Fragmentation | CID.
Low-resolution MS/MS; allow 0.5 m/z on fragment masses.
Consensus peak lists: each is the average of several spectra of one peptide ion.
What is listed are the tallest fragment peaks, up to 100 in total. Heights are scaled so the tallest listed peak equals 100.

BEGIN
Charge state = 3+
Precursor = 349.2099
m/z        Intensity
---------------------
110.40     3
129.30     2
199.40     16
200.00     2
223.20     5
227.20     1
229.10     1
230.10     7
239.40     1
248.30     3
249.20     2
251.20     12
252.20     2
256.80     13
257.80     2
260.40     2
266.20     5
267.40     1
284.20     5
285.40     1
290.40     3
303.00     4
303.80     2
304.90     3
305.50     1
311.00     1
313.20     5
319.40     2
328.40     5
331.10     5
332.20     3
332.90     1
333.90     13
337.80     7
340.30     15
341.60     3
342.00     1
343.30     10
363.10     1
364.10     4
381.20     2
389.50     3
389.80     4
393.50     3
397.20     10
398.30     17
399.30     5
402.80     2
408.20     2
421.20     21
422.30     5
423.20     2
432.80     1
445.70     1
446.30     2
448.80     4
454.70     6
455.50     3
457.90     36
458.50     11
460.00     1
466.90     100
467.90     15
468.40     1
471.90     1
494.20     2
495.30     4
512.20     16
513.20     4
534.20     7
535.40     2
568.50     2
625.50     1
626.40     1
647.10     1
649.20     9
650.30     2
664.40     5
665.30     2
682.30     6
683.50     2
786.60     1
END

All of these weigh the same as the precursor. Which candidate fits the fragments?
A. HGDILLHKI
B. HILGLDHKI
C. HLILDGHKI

B, namely HILGLDHKI.

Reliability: very strong, 99%
Explained peaks:
b8++: 457.90
b4: 421.20
y7++: 398.30
y3++: 199.40
y4: 512.20
y4++: 256.80
b2: 251.20
y3: 397.20
precursor-H2O+++: 343.30
b6: 649.20
b5: 534.20
y8++: 454.70
y6: 682.30
y5++: 313.20
b4 isotope: 422.30
y4 isotope: 513.20
b3: 364.10
y6++: 341.60
y4-H2O: 494.20
b6 isotope: 650.30